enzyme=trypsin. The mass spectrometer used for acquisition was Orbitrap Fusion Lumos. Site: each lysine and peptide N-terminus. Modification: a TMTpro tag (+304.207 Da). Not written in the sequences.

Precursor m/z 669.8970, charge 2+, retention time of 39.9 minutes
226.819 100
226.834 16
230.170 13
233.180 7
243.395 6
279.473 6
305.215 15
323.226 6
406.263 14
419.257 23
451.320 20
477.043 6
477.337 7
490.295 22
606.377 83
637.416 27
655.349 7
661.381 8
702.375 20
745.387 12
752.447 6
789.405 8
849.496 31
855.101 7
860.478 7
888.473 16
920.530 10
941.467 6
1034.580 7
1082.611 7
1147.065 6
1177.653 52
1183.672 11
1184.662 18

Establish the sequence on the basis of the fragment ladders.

Precursor m/z 669.8970, charge 2+, neutral mass 1337.779 Da.

y series (read from the C-terminus; start 19.018, water plus a proton):
y1 451.320: +432.302 = K(+304.21)
y ion 637.416: +186.096 = maybe W, or S + V; order not shown
y ion 752.447: +115.031 = D
y ion 849.496: +97.049 = P
y ion 920.530: +71.034 = A
Remainder from the last y ion to MH+: 418.26 = N with the terminal +304.21

b series, N-terminal end first, starting from the mass of a proton (1.007):
b1 419.257: +418.250 = N with the terminal +304.21
b2 490.295: +71.038 = A
b4 702.375: +212.080 = maybe D + P; order not shown
b5 789.405: +87.030 = S
b6 888.473: +99.068 = V
Taking water and the last b ion from MH+ leaves 432.30 = K(+304.21)

Record: peptide NAPDSVK, matched; mass 1337.780 Da, calculated.

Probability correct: 99%
Peaks accounted for:
305.215  whole tag
419.257  b1
451.320  y1
490.295  b2
637.416  y3
661.381  p-NH3++
702.375  b4
752.447  y4
789.405  b5
849.496  y5
860.478  a6
888.473  b6
920.530  y6